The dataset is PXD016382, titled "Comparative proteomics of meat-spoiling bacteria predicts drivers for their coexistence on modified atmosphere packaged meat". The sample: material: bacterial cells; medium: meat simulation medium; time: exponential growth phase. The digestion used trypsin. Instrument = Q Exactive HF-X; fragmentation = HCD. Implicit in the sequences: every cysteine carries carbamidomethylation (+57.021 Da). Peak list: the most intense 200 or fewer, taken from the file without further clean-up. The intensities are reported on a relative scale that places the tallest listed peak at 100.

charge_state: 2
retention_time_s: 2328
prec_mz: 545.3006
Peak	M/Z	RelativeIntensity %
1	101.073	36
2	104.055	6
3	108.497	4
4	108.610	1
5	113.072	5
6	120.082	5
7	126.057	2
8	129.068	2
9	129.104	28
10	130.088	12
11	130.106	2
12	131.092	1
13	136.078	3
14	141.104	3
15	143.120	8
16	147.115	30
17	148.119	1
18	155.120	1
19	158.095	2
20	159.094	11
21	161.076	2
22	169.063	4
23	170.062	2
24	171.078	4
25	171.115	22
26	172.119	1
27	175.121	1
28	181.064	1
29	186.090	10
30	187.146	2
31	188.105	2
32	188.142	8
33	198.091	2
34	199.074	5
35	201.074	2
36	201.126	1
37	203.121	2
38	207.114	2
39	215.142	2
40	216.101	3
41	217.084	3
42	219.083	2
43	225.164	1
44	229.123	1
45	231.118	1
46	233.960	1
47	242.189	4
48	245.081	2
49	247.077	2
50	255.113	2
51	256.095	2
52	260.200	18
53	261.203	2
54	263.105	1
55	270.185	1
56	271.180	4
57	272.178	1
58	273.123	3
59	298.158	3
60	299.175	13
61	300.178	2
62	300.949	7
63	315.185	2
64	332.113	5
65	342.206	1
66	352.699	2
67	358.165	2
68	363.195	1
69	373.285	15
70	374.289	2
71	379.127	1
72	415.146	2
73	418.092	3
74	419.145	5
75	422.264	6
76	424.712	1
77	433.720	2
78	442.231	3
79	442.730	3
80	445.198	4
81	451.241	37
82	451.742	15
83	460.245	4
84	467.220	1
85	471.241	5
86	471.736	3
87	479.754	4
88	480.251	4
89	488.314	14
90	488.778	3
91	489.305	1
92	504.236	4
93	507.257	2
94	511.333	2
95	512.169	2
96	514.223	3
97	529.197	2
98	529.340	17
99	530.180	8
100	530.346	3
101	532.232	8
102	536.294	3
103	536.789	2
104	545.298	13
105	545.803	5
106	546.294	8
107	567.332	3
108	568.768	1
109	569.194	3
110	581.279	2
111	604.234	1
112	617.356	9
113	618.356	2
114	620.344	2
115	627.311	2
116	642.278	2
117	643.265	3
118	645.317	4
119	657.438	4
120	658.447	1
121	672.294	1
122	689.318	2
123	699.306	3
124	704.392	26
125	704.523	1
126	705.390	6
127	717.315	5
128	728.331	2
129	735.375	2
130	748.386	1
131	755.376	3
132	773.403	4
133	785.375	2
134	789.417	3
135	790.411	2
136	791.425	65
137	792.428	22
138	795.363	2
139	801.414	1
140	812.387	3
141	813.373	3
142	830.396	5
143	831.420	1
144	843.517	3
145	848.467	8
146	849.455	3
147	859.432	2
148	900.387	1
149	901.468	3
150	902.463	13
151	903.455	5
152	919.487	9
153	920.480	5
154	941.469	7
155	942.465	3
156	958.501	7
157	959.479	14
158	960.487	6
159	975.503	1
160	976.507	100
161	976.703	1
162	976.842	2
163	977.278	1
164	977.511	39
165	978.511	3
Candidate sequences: {"IGQSSEDLLK": "99%"}
Mods: none; Formula: C46H80N12O18; Bond coverage: 9 of 9; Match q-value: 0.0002; From protein: Oligopeptidase F (pepF, A0AAW9K0X3); Position in protein: 52-61; Taxon: Carnobacterium maltaromaticum; Precursor neutral mass: 1088.587 Da; Order not shown by the fragments: none
Fragment matches:
y(9): 976.51
y(7): 791.43
y(8)-H2O++: 451.24
Imm-Q: 101.07
y(1): 147.12
y(1)-H2O: 129.10
y(6): 704.39
b(2): 171.12
y(7) iso1: 792.43
y(2): 260.20
y(3): 373.29
y(8)-H2O++ iso1: 451.74
y(4): 488.31
y(9)-NH3: 959.48
b(3): 299.18
y(8)-NH3: 902.46
precursor++: 545.30
y(1)-NH3: 130.09
GQ internal: 186.09
y(8): 919.49
y(5): 617.36
a(2): 143.12
y(9)-H2O: 958.50
y(6) iso1: 705.39
y(9)-NH3 iso1: 960.49
SE-H2O internal: 199.07
b(8): 830.40
b(7): 717.32
precursor++ iso1: 545.80
SED internal: 332.11
SSED internal: 419.15
a(3): 271.18
y(2)-H2O: 242.19
y(9)-H2O++ iso1: 480.25
y(9)-H2O++: 479.75
SEDL internal: 445.20
y(8)++: 460.25
b(8)-NH3: 813.37
QS internal: 216.10
y(8)-H2O: 901.47
b(8)-H2O: 812.39
b(7)-H2O: 699.31
GQS internal: 273.12
SE internal: 217.08
precursor-H2O++: 536.29
y(5) iso1: 618.36
y(3) iso1: 374.29
y(2) iso1: 261.20
EDL internal: 358.17
GQS-H2O internal: 255.11
y(6)++: 352.70
precursor-NH3++: 536.79
ED internal: 245.08
QS-H2O internal: 198.09
b(3) iso1: 300.18
a(7): 689.32
QS-CO internal: 188.11
y(1)-H2O iso1: 130.11
GQ-CO internal: 158.10
DL-CO internal: 201.13
y(1) iso1: 148.12
DL internal: 229.12
DLL internal: 342.21
b(2) iso1: 172.12
y(1)-NH3 iso1: 131.09